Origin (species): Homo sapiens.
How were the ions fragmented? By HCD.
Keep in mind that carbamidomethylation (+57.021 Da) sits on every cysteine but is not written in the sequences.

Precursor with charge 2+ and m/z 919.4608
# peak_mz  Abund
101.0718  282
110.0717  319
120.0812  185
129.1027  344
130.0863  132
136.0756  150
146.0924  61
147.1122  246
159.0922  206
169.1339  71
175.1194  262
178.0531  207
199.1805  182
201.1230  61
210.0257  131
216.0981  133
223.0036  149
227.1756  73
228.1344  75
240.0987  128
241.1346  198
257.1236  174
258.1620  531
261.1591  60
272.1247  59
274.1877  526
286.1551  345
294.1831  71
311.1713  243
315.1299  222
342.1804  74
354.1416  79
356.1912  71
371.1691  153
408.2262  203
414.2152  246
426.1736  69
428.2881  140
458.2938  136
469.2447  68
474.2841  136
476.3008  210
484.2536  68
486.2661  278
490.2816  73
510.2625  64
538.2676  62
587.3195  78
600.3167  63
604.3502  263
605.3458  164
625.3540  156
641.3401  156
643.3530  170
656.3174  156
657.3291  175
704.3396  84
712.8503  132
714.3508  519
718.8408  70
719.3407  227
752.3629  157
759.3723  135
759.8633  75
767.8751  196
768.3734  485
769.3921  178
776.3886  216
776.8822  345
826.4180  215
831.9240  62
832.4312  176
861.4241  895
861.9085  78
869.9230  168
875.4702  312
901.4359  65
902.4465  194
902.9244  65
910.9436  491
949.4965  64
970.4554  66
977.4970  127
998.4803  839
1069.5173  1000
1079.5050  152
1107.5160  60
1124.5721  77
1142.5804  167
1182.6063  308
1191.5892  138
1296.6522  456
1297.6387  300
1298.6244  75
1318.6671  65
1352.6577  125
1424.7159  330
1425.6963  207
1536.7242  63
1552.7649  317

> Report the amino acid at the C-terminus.
Valine [V].

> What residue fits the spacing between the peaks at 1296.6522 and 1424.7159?
Measured gap 128.0637 versus residue mass 128.0586: a match to glutamine (Q).

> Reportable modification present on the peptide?
No, none to report.

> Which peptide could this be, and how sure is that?
WVQQNIAHFGGNPDRV, 0.99

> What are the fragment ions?
101.0718,Imm-Q
110.0717,Imm-H
120.0812,Imm-F
159.0922,Imm-W
228.1344,internal VQ
257.1236,internal QQ
258.1620,a2
274.1877,y2
286.1551,b2
356.1912,internal VQQ
371.1691,internal QQN
414.2152,b3
469.2447,y4-NH3
484.2536,internal QQNI
486.2661,y4
600.3167,y5
656.3174,b5
657.3291,y6
704.3396,y13-NH3 2+
712.8503,y13 2+
714.3508,y7
752.3629,b6-NH3
767.8751,y14-H2O 2+
768.3734,y14-NH3 2+
769.3921,b6
776.8822,y14 2+
826.4180,y15 2+
861.4241,y8
910.9436,p-NH3 2+
949.4965,a8
977.4970,b8
998.4803,y9
1069.5173,y10
1124.5721,b9
1182.6063,y11
1296.6522,y12
1352.6577,b12
1424.7159,y13
1552.7649,y14

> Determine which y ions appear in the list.
y2, y4, y5, y6, y7, y8, y9, y10, y11, y12, y13, y14 and y15.

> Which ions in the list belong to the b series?
b2, b3, b5, b6, b8, b9 and b12.